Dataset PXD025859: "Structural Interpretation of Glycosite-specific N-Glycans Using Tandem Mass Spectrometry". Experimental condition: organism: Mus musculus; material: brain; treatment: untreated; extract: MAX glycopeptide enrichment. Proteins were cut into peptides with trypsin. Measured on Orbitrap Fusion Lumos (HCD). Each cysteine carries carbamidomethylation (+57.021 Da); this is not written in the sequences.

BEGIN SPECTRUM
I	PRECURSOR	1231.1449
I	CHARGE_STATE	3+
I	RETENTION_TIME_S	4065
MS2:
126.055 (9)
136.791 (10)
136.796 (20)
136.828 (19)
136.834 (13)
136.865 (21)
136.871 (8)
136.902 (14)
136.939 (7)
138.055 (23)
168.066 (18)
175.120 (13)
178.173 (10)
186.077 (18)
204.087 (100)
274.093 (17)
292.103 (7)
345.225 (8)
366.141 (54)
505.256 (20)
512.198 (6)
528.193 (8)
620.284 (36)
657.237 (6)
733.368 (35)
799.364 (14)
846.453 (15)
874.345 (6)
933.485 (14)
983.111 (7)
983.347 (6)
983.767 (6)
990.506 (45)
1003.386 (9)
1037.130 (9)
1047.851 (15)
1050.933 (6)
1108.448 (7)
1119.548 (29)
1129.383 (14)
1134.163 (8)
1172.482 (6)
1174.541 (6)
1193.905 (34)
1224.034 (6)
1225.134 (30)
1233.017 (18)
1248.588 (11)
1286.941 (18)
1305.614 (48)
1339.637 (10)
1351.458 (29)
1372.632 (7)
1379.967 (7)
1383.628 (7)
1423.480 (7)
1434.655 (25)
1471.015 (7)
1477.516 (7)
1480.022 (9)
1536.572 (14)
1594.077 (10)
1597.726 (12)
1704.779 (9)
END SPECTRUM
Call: GGKEEDEEEDDDEDEDEEYEGEEGSLLDCGLR - confident, 99%
PTMs: only the fixed ones
Elemental formula: C145H215N37O74S
Calculated monoisotopic mass: 3690.3919 Da
Precursor error: +5.7 ppm
Intensity explained: 52%
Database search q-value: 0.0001
From protein: Anoctamin-8 (Ano8, Q6PB70)
Species: Mus musculus
Measured neutral mass: 3690.413 Da
Explained peaks: 175.120: y1, 345.225: y3, 505.256: y4, 620.284: y5, 733.368: y6, 846.453: y7, 933.485: y8, 990.506: y9, 1119.548: y10, 1248.588: y11, 1305.614: y12, 1434.655: y13, 1597.726: y14, 799.364: y14++, 1172.482: y20++, 874.345: b8, 1003.386: b9, 1477.516: b13, 1047.851: b18++, 1129.383: b19++, 1193.905: b20++, 1286.941: b22++, 1351.458: b23++, 1379.967: b24++, 1423.480: b25++, 1480.022: b26++, 1536.572: b27++, 1594.077: b28++, 1471.015: b26-H2O++, 1225.134: precursor-H2O+++